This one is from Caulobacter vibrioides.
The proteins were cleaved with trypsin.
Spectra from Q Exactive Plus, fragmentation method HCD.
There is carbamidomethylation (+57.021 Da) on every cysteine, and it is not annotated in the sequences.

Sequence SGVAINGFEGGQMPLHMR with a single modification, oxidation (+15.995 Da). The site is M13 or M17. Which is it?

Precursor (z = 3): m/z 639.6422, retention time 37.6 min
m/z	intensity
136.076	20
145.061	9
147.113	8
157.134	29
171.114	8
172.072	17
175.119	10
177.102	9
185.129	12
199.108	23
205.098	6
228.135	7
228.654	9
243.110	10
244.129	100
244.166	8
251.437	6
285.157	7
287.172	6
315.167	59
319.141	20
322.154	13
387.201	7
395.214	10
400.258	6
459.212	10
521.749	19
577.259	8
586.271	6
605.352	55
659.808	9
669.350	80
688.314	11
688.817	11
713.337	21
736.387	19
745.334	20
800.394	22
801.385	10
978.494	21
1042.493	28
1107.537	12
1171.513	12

The modification must be on M17, not on M13, to fit y2 at 322.154, y3 at 459.212 and y5 at 669.350. So it is M17: SGVAINGFEGGQMPLHM[Oxidation]R.

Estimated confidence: 99%
Labelled peaks:
- b3, 244.129
- y5, 669.350
- b4, 315.167
- y5-CH4SO, 605.352
- internal AI-CO, 157.134
- y9, 1042.493
- y6, 800.394
- y9-CH4SO, 978.494
- y13-CH4SO^2+, 713.337
- internal NGF, 319.141
- y13^2+, 745.334
- y6-CH4SO, 736.387
- y9^2+, 521.749
- internal NG, 172.072
- y2, 322.154
- internal AI, 185.129
- y10-CH4SO, 1107.537
- y12^2+ isotope, 688.817
- y12^2+, 688.314
- y1, 175.119
- internal GGQ, 243.110
- y3-CH4SO, 395.214
- y3, 459.212
- y11^2+, 659.808
- internal GF-CO, 177.102
- b2, 145.061
- internal VA, 171.114
- internal IN, 228.135
- internal ING, 285.157
- a4, 287.172
- y10^2+, 586.271
- internal GF, 205.098